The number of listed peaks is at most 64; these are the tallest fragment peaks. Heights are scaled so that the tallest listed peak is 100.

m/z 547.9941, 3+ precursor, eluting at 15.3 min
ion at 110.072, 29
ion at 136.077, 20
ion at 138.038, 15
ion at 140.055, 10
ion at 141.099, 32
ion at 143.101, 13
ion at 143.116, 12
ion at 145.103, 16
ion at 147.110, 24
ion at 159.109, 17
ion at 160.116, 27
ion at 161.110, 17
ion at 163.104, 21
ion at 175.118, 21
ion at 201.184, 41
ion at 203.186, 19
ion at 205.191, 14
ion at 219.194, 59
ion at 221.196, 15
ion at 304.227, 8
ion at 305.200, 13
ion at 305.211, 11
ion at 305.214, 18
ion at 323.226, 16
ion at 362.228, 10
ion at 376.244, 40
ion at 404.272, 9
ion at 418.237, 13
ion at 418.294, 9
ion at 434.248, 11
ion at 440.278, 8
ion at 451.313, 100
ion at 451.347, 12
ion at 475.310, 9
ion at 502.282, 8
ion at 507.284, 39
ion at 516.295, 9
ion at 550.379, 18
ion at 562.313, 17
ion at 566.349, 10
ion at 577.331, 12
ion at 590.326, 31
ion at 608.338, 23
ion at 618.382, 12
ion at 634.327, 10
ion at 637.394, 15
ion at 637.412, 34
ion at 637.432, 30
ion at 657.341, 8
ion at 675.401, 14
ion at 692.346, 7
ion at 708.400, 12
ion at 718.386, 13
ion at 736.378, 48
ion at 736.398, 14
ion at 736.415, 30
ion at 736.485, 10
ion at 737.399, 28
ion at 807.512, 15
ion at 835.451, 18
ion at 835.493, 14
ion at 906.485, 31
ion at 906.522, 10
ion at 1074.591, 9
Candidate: [+304.2054]-AMTQVAVSVK[+304.2054] (prob. 99%)
Modified residues: an iTRAQ 8-plex tag on the N-terminus and an iTRAQ 8-plex tag on K10 | Formula: C58[13C]14H128N18[15N]2O20S | Intensity explained: 32% | Cleavages seen: 9 of 9 | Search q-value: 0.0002 | Measured neutral mass: 1640.960 Da | Residues whose order the peaks leave open: none
Annotated peaks: {"intact tag": 305.211, "b1": 376.244, "y1": 451.313, "b2": 507.284, "y2": 550.379, "b3-H2O": 590.326, "b3": 608.338, "y3": 637.412, "b4-H2O": 718.386, "b4": 736.398, "y4": 736.485, "y5": 807.512, "b5": 835.451, "b6": 906.485, "b8-H2O": 1074.591}

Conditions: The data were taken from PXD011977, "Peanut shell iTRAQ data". The sample was taken from Arachis hypogaea. Sample conditions: run type: fraction series; material: shell; extract: high-pH reversed-phase peptide fraction; itraq channels: mixed treatment conditions. Peptides were produced with trypsin as the protease. Data acquired on TripleTOF 5600.